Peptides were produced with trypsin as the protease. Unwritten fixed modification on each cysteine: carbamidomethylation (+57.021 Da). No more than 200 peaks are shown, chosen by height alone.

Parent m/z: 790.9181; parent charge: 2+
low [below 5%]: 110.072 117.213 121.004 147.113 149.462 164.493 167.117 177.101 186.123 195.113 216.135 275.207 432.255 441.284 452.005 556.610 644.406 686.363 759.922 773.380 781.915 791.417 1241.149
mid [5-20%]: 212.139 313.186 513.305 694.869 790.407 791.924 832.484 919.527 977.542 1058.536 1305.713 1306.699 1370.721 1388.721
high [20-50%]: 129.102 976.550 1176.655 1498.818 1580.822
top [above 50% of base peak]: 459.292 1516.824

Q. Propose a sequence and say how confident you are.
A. KM[Oxidation]ESLGSTSGKPSKK
Match confidence: 99%
Next best: none

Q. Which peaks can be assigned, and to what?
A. y1-H2O 129.10 | y1 147.11 | b2-CH4SO 212.14 | y2 275.21 | int KPS 313.19 | y4-H2O 441.28 | y4 459.29 | y6 644.41 | parent-H2O++ 781.92 | y8 832.48 | y9 919.53 | y10 976.55 | y12 1176.66 | y13 1305.71 | b14-CH4SO 1370.72 | parent 1580.82

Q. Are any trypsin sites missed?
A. Missed cleavage count: 2; located after K1 and K14.

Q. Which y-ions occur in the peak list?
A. y1, y2, y4, y6, y8, y9, y10, y12 and y13.

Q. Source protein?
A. Peptidyl-prolyl cis-trans isomerase (Q26565), residues 138 to 152.

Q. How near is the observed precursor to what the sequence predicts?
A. That is an error of -1.5 ppm, since the calculated m/z is 790.9193.